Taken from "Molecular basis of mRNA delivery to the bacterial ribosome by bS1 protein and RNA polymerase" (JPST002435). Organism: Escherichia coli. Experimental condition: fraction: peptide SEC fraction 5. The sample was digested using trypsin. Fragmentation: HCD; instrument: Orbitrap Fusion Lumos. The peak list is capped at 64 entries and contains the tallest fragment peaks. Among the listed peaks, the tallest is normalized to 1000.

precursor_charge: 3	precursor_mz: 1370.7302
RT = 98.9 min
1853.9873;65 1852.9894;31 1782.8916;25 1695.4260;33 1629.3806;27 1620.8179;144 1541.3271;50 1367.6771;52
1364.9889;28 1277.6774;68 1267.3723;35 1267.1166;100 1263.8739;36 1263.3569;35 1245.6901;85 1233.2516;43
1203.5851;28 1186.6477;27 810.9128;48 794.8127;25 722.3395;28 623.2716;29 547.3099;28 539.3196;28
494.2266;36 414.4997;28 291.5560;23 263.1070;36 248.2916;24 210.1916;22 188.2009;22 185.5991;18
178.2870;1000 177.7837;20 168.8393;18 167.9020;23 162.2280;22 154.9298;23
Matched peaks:
y5: 547.3099
y12: 1367.6771
y15: 1620.8179
y15++: 810.9128
b5: 494.2266
b6: 623.2716
b7: 722.3395
b19: 1852.9894
b25++: 1245.6901
b19 isotope: 1853.9873
Match: (pyro)-QPGEVEVPVIGGHSGVTILPLLSQVPGVSFTEQEVADLTK (60%) or something unlisted (40%)